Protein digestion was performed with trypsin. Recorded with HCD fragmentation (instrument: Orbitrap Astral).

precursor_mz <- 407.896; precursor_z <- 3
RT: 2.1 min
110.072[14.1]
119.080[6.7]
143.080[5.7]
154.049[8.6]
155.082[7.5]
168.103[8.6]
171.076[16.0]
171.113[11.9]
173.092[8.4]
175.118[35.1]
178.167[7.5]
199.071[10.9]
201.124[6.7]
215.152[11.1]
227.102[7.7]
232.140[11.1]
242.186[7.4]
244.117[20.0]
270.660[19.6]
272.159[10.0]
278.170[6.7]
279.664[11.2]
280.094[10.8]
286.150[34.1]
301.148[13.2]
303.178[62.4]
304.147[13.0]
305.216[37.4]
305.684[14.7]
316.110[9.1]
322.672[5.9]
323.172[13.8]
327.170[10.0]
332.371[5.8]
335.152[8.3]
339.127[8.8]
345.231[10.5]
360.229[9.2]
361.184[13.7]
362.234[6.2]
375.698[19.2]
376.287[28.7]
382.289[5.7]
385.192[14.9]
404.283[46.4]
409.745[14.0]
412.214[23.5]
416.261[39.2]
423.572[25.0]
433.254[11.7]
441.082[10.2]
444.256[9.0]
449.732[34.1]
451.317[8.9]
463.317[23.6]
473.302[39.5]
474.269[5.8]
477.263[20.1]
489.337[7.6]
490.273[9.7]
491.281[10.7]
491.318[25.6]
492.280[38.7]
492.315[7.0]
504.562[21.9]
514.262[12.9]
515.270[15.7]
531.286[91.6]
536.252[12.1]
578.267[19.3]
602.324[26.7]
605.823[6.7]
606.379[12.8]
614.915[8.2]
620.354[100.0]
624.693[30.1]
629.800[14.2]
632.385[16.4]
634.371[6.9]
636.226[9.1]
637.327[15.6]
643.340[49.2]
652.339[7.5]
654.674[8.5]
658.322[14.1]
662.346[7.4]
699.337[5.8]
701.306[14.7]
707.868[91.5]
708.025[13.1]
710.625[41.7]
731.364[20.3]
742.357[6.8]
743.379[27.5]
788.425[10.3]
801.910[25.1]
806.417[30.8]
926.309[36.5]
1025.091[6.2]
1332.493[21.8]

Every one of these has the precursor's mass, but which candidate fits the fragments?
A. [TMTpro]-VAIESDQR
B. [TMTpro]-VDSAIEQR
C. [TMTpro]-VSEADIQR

[TMTpro]-VSEADIQR (C). Looking at matched b and y ions, we get 3 for A, 3 for B and 10 for C.

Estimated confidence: 0.99
Interpreted peaks:
- y1, 175.12
- y2-NH3, 286.15
- y2, 303.18
- whole tag, 305.22
- internal EAD, 316.11
- a1, 376.29
- b1, 404.28
- y3, 416.26
- a2, 463.32
- b2-H2O, 473.30
- b2, 491.32
- y4-NH3, 514.26
- y4, 531.29
- y5, 602.32
- b3, 620.35
- y6, 731.36
- b5, 806.42